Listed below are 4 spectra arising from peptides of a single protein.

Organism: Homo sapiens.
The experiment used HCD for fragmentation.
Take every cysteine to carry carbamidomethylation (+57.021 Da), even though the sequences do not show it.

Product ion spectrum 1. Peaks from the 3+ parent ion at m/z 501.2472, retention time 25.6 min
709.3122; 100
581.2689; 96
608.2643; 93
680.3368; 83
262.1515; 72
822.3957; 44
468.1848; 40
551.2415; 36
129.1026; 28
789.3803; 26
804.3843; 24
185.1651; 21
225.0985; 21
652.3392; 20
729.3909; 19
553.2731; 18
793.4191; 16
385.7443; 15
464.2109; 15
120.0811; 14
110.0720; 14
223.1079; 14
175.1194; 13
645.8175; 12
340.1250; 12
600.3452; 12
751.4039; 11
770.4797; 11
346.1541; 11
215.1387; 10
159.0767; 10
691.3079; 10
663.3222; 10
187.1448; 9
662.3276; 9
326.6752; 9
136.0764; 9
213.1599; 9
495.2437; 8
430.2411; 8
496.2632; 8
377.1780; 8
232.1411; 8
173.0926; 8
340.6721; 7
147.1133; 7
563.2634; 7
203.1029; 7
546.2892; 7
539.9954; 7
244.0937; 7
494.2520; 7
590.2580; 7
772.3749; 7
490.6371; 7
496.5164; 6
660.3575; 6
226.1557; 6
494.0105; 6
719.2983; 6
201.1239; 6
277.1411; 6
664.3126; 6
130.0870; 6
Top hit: SHDQLVLTGSSDSR - 99%
Assigned peaks: 110.0720 is Imm-H, 159.0767 is int(TG), 175.1194 is y1, 185.1651 is int(LV-CO), 187.1448 is int(LT-CO), 213.1599 is int(LV), 215.1387 is int(LT), 225.0985 is b2, 244.0937 is int(DQ), 262.1515 is y2, 340.1250 is b3, 340.6721 is b6^2, 346.1541 is y7-H2O^2, 377.1780 is y3, 464.2109 is y4, 468.1848 is b4, 495.2437 is parent-H2O^3, 551.2415 is y5, 553.2731 is a5, 563.2634 is b5-H2O, 581.2689 is b5, 590.2580 is y6-H2O, 608.2643 is y6, 652.3392 is a6, 662.3276 is b6-H2O, 664.3126 is b13^2, 680.3368 is b6, 691.3079 is y7-H2O, 709.3122 is y7, 793.4191 is b7, 804.3843 is y8-H2O, 822.3957 is y8

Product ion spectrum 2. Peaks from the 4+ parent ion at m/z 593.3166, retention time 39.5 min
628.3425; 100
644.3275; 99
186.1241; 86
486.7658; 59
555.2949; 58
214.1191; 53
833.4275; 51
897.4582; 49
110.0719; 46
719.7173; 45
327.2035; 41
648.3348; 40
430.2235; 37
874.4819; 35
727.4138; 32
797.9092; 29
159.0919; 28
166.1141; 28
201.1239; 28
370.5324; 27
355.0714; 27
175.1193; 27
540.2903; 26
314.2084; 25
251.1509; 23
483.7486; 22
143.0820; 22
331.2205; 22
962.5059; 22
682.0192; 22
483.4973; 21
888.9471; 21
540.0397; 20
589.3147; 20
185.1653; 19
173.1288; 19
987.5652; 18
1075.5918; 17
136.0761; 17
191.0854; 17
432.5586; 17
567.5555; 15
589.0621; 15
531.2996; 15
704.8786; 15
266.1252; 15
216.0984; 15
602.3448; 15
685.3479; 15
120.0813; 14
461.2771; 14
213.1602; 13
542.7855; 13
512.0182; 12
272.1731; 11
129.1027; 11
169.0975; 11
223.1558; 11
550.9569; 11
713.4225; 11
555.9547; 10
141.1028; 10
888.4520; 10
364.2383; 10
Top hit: NVLLHQAGEIWHISASPADRGV - 99%
Assigned peaks: 110.0719 is Imm-H, 141.1028 is int(PA-CO), 159.0919 is Imm-W, 169.0975 is int(PA), 173.1288 is int(IS-CO), 185.1653 is int(VL-CO), 186.1241 is a2, 201.1239 is int(IS), 213.1602 is int(VL), 214.1191 is b2, 223.1558 is int(LH-CO), 251.1509 is int(LH), 266.1252 is int(HQ), 327.2035 is b3, 364.2383 is int(LLH), 370.5324 is y11^3, 430.2235 is y9^2, 432.5586 is y12^3, 486.7658 is y10^2, 540.0397 is y20^4, 540.2903 is y20^4 isotope, 555.2949 is y11^2, 555.9547 is y16^3, 589.0621 is parent-NH3^4, 589.3147 is parent-NH3^4 isotope, 644.3275 is y18^3, 648.3348 is y12^2, 682.0192 is y19^3, 704.8786 is y13^2, 719.7173 is y20^3, 797.9092 is y15^2, 833.4275 is y16^2, 888.4520 is y17-H2O^2, 888.9471 is y17-NH3^2, 897.4582 is y17^2, 962.5059 is b9, 1075.5918 is b10

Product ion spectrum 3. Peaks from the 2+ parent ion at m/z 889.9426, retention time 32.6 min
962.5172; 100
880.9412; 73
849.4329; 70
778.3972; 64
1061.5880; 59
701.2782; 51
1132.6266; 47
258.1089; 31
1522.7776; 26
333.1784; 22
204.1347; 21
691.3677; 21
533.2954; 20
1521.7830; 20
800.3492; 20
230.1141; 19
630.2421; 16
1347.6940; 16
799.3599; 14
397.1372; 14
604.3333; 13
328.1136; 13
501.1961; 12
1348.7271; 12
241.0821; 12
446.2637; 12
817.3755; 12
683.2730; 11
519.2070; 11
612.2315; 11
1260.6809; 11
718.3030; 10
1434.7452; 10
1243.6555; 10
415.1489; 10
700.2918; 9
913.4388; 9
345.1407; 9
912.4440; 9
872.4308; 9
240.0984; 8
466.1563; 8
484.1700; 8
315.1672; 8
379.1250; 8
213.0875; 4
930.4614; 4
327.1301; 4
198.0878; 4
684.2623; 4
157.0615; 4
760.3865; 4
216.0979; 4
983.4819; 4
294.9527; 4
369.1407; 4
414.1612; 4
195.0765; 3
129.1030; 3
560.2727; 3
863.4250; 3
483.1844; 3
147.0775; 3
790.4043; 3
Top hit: QESSSQAVLASSASLEGK - 99%
Assigned peaks: 129.1030 is y1-H2O, 198.0878 is int(SQ-H2O), 204.1347 is y2, 216.0979 is int(SQ), 230.1141 is a2, 240.0984 is b2-H2O, 241.0821 is b2-NH3, 258.1089 is b2, 315.1672 is y3-H2O, 327.1301 is b3-H2O, 328.1136 is b3-NH3, 333.1784 is y3, 345.1407 is b3, 414.1612 is b4-H2O, 415.1489 is b4-NH3, 446.2637 is y4, 501.1961 is b5-H2O, 519.2070 is b5, 533.2954 is y5, 604.3333 is y6, 630.2421 is b6-NH3, 691.3677 is y7, 700.2918 is b7-H2O, 701.2782 is b7-NH3, 718.3030 is b7, 760.3865 is y8-H2O, 778.3972 is y8, 799.3599 is b8-H2O, 800.3492 is b8-NH3, 817.3755 is b8, 849.4329 is y9, 880.9412 is parent-H2O^2, 912.4440 is b9-H2O, 913.4388 is b9-NH3, 930.4614 is b9, 962.5172 is y10, 983.4819 is b10-H2O, 1061.5880 is y11, 1132.6266 is y12, 1243.6555 is y13-NH3, 1260.6809 is y13, 1434.7452 is y15, 1521.7830 is y16, 1522.7776 is y16 isotope

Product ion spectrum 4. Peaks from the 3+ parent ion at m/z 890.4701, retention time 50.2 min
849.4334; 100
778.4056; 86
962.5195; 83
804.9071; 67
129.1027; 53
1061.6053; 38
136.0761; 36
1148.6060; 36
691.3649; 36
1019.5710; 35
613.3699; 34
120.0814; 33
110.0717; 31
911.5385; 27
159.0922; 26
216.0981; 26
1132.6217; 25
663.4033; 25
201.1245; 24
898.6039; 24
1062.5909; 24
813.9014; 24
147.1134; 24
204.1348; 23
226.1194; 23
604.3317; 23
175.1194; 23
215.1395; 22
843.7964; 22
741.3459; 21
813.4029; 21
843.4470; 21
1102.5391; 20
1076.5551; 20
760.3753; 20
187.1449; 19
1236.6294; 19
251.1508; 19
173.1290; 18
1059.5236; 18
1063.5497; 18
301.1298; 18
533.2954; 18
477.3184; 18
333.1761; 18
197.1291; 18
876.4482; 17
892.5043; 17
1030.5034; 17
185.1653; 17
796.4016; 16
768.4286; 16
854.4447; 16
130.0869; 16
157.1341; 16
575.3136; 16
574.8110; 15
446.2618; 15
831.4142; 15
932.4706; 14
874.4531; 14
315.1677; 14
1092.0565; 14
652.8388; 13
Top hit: HILLWDLQESSSQAVLASSASLEGK - 99%
Assigned peaks: 110.0717 is Imm-H, 129.1027 is y1-H2O, 130.0869 is y1-NH3, 147.1134 is y1, 159.0922 is Imm-W, 173.1290 is int(SL-CO), 201.1245 is int(SL), 204.1348 is y2, 216.0981 is int(SQ), 251.1508 is b2, 315.1677 is y3-H2O, 333.1761 is y3, 446.2618 is y4, 477.3184 is b4, 533.2954 is y5, 574.8110 is b9^2, 575.3136 is b9^2 isotope, 604.3317 is y6, 652.8388 is b11-H2O^2, 663.4033 is b5, 691.3649 is y7, 796.4016 is b14-NH3^2, 804.9071 is b14^2, 849.4334 is y9, 854.4447 is b15^2, 962.5195 is y10, 1019.5710 is b8, 1132.6217 is y12, 1148.6060 is b9

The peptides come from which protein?
EARP and GARP complex-interacting protein 1 (EIPR1, Q53HC9).

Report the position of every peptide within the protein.
NVLLHQAGEIWHISASPADRGV (58-79), HILLWDLQESSSQAVLASSASLEGK (158-182), QESSSQAVLASSASLEGK (165-182), SHDQLVLTGSSDSR (283-296).

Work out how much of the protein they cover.
The peptides include 61 of the 387 residues of the protein (16%).